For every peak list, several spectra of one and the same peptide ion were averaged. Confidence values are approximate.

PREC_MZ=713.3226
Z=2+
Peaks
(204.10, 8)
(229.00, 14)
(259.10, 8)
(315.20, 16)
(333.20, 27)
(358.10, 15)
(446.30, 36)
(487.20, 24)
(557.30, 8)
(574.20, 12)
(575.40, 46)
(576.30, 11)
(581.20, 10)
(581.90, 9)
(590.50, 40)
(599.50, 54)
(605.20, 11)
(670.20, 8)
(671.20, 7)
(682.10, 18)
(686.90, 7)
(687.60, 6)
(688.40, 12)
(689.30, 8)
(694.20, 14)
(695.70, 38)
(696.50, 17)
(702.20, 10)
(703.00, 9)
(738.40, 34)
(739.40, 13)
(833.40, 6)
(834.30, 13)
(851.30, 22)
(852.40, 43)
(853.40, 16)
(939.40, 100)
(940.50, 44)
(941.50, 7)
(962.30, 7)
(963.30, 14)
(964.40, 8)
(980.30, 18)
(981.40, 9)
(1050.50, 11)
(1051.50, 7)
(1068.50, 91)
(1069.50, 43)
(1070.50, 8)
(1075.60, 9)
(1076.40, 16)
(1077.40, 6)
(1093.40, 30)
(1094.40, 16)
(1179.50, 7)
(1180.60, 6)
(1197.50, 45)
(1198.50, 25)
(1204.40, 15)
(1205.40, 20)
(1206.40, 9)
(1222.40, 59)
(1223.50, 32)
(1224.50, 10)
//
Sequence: DLEESNYELEGK
Certainty: 99%
Modified residues: none | Chemical formula: C60H92N14O26 | Explained intensity: 81%
Ions assigned:
y8	939.40
y9	1068.50
b10	1222.40
y10²⁺	599.50
y5	575.40
y10	1197.50
y8 iso1	940.50
y9 iso1	1069.50
y7	852.40
y4	446.30
y6	738.40
b10 iso1	1223.50
b9	1093.40
y3	333.20
y10 iso1	1198.50
b4	487.20
b7	851.30
b10-NH3	1205.40
b8	980.30
y3-H2O	315.20
y7 iso1	853.40
b9-NH3	1076.40
b9 iso1	1094.40
b3	358.10
b10-H2O	1204.40
b8-NH3	963.30
b2	229.00
y6 iso1	739.40
b7-NH3	834.30
b5	574.20
b6	688.40
y5 iso1	576.30
y9-H2O	1050.50
b10-NH3 iso1	1206.40
b8 iso1	981.40
b8-NH3 iso1	964.40
b6-H2O	670.20
y2	204.10
y5-H2O	557.30
b8-H2O	962.30
y10-H2O	1179.50
b9-NH3 iso1	1077.40
b7-H2O	833.40
y10-H2O iso1	1180.60

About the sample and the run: The sample was prepared from Rattus norvegicus. Note that fragmentation was by CID. The fragment scans are low resolution (about ±0.5 m/z).